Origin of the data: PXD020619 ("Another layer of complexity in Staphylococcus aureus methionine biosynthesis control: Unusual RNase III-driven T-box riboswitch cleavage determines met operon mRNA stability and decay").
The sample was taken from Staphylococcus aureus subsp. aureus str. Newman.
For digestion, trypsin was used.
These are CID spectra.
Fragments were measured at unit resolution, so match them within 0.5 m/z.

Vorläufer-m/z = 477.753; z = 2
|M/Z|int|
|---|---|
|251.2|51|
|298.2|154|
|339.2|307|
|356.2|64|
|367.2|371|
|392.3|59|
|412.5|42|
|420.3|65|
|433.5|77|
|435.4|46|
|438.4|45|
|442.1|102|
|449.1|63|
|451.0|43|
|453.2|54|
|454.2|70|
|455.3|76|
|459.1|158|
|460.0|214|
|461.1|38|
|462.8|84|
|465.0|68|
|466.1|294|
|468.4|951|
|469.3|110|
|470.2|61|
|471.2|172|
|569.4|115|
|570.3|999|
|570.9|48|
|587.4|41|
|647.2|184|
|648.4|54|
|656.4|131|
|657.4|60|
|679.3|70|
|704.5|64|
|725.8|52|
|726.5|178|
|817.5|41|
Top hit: EVGVVDSGGK[+8.0142] (good)
Formula: C33[13C]6H67N9[15N]2O16 | Matched intensity: 60% | Cleavages seen: 4 of 9 | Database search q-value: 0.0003 | Protein's organism: Staphylococcus aureus | Residues whose order the peaks leave open: E1-V2, G3-V4, S7-K10
Peak assignments:
  570.3 y(6)
  468.4 p-H2O²⁺
  367.2 b(4)-H2O
  339.2 y(4)-NH3
  466.1 b(5)-H2O
  726.5 y(8)
  471.2 y(5)
  454.2 y(5)-NH3
  356.2 y(4)
  453.2 y(5)-H2O
  251.2 y(3)-H2O